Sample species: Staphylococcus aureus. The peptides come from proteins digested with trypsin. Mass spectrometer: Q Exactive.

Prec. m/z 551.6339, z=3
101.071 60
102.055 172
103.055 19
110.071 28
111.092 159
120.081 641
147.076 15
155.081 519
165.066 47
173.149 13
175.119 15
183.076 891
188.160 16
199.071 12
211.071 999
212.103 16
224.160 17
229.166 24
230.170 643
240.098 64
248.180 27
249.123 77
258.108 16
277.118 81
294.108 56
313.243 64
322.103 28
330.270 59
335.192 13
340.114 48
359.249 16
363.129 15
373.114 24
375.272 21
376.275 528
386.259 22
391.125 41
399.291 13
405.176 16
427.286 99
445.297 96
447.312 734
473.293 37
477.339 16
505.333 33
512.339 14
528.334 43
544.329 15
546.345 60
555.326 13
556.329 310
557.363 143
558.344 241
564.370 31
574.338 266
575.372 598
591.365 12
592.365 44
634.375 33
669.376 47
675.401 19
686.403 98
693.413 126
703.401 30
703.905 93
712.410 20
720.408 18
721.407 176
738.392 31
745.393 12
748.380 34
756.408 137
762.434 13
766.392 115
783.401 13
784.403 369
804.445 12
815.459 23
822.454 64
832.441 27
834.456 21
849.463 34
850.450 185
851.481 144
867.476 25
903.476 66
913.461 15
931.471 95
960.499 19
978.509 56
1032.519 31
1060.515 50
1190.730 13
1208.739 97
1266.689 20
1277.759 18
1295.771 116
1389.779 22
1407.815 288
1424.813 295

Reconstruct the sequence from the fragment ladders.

A precursor at m/z 551.6339 with charge 3+ means a neutral mass of 1651.880 Da.

Beginning at water plus a proton (19.018), read the y ions from the C-terminus:
y1 376.275: +357.257 = K(+229.16)
y2 447.312: +71.037 = A
y3 575.372: +128.060 = Q
y5 851.481: +276.109 = a gap (could be E + F, in either order)
y6 1208.739: +357.258 = K(+229.16)
y7 1295.771: +87.032 = S
y8 1424.813: +129.042 = E
The last y ion falls 228.07 short of MH+, which corresponds to a gap (could be M + P, or N + N, in either order)

That gives [gap 228.07]ESK(+229.16)[gap 276.109]QAK(+229.16); these steps do not settle the rest.

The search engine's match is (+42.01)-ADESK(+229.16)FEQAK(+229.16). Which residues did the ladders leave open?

- (+42.01)-AD: calculated 228.075, observed 228.07
- FE: calculated 276.111, observed 276.109
Total: 1651.882 Da calculated, 1651.880 Da from the precursor.

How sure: 0.99
Annotated peaks: immonium Q = 101.07, immonium E = 102.06, immonium F = 120.08, b2-H2O+ = 211.07, y2++ = 224.16, cleaved tag = 230.17, EQ-H2O internal = 240.10, FE-CO internal = 249.12, EQ internal = 258.11, FE internal = 277.12, b3-H2O+ = 340.11, y1-NH3+ = 359.25, y1+ = 376.28, FEQ internal = 405.18, SK(+229.16)-H2O internal = 427.29, SK(+229.16) internal = 445.30, y2+ = 447.31, K(+229.16)F-CO internal = 477.34, K(+229.16)F internal = 505.33, ESK(+229.16)-H2O internal = 556.33, y3-H2O+ = 557.36, y3-NH3+ = 558.34, ESK(+229.16) internal = 574.34, y3+ = 575.37, SK(+229.16)F internal = 592.37, K(+229.16)FE internal = 634.38, y4-H2O+ = 686.40, y8-H2O++ = 703.91, ESK(+229.16)F internal = 721.41, K(+229.16)FEQ internal = 762.43, b5-H2O+ = 784.40, y5-NH3+ = 834.46, y5+ = 851.48, b6-H2O+ = 931.47, b7-H2O+ = 1060.52, y6-H2O+ = 1190.73, y6+ = 1208.74, y7-H2O+ = 1277.76, y7+ = 1295.77, y8+ = 1424.81